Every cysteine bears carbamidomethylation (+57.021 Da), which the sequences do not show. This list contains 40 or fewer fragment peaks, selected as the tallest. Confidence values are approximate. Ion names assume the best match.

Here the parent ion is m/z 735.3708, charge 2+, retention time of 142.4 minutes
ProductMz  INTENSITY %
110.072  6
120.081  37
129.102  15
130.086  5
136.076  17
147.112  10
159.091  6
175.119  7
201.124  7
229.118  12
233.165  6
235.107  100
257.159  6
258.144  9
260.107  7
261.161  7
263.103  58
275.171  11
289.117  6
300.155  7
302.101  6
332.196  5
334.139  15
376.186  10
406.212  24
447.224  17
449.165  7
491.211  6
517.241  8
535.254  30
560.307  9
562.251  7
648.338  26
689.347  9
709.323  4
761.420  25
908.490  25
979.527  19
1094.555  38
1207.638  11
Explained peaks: 120.081 [imm F]; 129.102 [y1-H2O]; 130.086 [y1-NH3]; 147.112 [y1]; 201.124 [int. ID-CO]; 229.118 [int. ID]; 233.165 [int. FI-CO]; 235.107 [a2]; 257.159 [y2-H2O]; 258.144 [y2-NH3]; 260.107 [int. MQ]; 261.161 [int. FI]; 263.103 [b2]; 275.171 [y2]; 300.155 [int. IDA]; 332.196 [int. AFL]; 334.139 [int. DAF]; 376.186 [b3]; 406.212 [y3]; 447.224 [int. FIDA]; 491.211 [b4]; 517.241 [y4-H2O]; 535.254 [y4]; 562.251 [b5]; 648.338 [y5]; 709.323 [b6]; 761.420 [y6]; 908.490 [y7]; 979.527 [y8]; 1094.555 [y9]; 1207.638 [y10]
Top hit: DFIDAFLIEMQK
Estimated confidence: confident
Not ruled out: -
Chemical formula: C68H104N14O20S; Backbone bonds with an ion: 10 of 11; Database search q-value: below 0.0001; Source protein: Cytochrome P450 2J5 (Cyp2j5, O54749); Species: Mus musculus; Observed mass: 1468.727 Da; Order not fixed by the main ion series: D1-F2

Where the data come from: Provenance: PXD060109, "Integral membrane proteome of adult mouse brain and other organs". The biological source of the sample is Mus musculus. The sample: genotype: wild type; material: kidney; extract: integral membrane fraction (carbonate-extracted); time: adult. The proteins were cleaved with trypsin.